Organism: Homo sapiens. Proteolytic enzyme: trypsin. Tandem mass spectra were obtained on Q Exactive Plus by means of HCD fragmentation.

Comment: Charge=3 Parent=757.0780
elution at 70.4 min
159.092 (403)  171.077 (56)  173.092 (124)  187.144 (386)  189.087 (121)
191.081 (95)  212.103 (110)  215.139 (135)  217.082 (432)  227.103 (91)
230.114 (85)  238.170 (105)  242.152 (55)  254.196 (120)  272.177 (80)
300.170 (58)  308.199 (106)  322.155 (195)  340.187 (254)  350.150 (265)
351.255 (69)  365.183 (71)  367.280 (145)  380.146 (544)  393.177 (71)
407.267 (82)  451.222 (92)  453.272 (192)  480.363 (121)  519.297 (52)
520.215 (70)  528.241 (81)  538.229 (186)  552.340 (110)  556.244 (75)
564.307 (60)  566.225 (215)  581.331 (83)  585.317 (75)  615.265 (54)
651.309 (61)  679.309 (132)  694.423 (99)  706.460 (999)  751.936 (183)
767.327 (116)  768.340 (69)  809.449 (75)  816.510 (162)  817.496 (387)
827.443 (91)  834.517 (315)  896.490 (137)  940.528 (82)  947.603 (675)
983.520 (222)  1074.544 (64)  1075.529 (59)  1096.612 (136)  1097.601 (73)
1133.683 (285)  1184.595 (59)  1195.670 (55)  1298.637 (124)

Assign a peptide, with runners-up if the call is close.
#1 TAGYYPNPPLVLSSDETLISK[Label:2H(4)], probable

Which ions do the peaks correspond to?
983.52 [y9]; 538.23 [b5-H2O]; 751.94 [y14 2+]; 896.49 [y8]; 1096.61 [y10]; 173.09 [b2]; 767.33 [b7]; 212.10 [b3-H2O]; 238.17 [y2]; 694.42 [y6]; 230.11 [b3]; 809.45 [y7]; 556.24 [b5]; 365.18 [a4]; 393.18 [b4]; 351.26 [y3]; 1195.67 [y11]

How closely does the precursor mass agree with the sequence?
+13.0 ppm, based on a calculated m/z of 757.0682.

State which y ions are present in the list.
y2, y3, y6, y7, y8, y9, y10, y11 and y14.

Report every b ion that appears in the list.
b2, b3, b4, b5 and b7.